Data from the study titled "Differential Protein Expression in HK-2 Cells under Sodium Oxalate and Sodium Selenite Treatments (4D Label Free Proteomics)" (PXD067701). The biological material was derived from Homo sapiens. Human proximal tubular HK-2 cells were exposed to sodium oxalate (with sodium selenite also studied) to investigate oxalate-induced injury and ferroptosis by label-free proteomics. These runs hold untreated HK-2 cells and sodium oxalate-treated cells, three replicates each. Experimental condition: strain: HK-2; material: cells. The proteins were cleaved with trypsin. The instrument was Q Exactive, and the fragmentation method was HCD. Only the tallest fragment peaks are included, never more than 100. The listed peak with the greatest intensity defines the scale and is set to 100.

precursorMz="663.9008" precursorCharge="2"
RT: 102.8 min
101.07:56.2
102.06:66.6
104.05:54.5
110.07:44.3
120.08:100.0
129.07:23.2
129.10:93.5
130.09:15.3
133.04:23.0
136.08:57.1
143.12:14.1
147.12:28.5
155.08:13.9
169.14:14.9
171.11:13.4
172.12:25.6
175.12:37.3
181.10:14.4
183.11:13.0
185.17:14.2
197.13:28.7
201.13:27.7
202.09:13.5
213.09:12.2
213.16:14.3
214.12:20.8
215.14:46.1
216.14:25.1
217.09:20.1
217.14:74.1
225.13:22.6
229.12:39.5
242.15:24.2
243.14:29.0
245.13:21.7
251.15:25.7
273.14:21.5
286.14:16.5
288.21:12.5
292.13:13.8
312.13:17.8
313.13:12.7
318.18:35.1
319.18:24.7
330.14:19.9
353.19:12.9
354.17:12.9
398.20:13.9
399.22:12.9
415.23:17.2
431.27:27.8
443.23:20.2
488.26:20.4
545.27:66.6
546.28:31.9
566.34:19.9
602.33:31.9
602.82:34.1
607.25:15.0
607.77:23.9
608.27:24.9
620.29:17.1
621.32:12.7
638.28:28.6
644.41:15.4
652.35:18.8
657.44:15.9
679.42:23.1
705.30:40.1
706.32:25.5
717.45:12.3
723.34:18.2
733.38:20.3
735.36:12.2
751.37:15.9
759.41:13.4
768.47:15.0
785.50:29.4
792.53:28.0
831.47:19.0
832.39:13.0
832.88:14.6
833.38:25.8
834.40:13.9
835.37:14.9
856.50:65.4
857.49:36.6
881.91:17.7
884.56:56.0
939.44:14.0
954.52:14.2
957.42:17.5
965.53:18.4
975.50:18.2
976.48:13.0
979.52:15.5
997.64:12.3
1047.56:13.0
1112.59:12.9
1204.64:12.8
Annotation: a2 = 101.07; b2 = 129.07; y1-H2O = 129.10; y1-NH3 = 130.09; y1 = 147.12; b4-H2O = 312.13; y3 = 318.18; b4 = 330.14; y4 = 431.27; b5 = 443.23; b7-H2O = 652.35; y6 = 657.44; y7-NH3 = 768.47; y7 = 785.50; y8 = 884.56; y9 = 997.64
Proposed sequence: AGSNIVQLLIGNK
Assignment confidence: 90%
Mods: none
Elemental formula: C58H103N17O18
Error: +15.3 ppm
Intensity explained: 19%
Bond coverage: 8 of 12
Source protein: Ras-related protein Rab-43 (RAB43, Q86YS6)
Location: 120-132
Organism: Homo sapiens
Precursor neutral mass: 1325.787 Da
Order taken from the database: A1-G2, S3-N4, G11-N12